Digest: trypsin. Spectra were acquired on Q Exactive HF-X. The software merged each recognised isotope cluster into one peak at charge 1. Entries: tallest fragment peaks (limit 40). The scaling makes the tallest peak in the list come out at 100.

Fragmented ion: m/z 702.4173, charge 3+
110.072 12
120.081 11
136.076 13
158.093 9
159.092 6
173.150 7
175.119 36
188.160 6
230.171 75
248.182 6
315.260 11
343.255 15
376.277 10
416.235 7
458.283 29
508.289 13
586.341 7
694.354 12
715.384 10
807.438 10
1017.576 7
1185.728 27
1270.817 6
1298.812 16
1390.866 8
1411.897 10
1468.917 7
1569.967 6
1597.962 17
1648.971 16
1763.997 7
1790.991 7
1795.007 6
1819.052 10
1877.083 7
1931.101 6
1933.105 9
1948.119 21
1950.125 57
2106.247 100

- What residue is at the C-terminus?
  Arginine (R).

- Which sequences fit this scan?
  1. [TMT6plex]-LDQELK[TMT6plex]LIGEYGLR	0.99

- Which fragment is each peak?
  175.119 → y1
508.289 → y4
694.354 → y6
807.438 → y7
1390.866 → y10
343.255 → b1
458.283 → b2
586.341 → b3
715.384 → b4
1185.728 → b6
1298.812 → b7
1411.897 → b8
1468.917 → b9
1597.962 → b10
158.093 → y1-NH3
315.260 → a1
1270.817 → a7
1569.967 → a10
136.076 → Imm-Y
230.171 → cleaved tag

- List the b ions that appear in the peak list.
  b1, b2, b3, b4, b6, b7, b8, b9 and b10.

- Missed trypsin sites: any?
  1 missed, following K6.